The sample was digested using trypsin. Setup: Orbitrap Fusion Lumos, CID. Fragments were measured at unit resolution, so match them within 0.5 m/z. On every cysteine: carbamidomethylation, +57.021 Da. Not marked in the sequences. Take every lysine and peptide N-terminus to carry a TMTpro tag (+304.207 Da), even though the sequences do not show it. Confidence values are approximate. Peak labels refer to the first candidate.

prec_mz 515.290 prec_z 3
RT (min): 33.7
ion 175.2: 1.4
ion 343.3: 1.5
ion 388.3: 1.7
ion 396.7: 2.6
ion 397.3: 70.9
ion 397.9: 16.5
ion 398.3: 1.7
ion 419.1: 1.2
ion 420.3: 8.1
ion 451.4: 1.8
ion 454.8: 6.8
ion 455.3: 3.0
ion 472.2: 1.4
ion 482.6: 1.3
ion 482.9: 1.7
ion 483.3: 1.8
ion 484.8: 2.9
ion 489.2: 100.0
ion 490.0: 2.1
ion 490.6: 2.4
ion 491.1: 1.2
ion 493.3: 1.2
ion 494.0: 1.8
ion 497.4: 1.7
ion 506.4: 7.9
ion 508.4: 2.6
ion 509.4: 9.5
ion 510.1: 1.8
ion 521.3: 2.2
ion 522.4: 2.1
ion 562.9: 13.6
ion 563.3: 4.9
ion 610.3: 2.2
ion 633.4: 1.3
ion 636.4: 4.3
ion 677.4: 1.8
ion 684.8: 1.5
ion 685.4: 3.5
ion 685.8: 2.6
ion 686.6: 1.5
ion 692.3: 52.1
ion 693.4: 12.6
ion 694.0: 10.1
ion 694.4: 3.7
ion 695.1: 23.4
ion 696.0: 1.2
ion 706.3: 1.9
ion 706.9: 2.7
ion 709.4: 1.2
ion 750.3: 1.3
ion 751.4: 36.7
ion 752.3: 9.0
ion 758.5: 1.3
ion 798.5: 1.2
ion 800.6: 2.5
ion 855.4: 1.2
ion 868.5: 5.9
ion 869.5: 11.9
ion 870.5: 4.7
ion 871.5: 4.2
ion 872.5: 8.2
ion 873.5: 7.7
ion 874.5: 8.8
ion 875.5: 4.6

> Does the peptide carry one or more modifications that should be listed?
None to report.

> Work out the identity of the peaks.
y4++ at 397.3, y5++ +D at 454.8, y7++ +SE at 562.9, b1+ +D at 420.3, b3+ +SE at 636.4, b4+ +D at 751.4, b7++ +VSK at 685.4, parent-H2O+++ at 509.4, b4+ isotope at 752.3

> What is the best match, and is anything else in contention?
DSEDVSKR - highly likely, 95%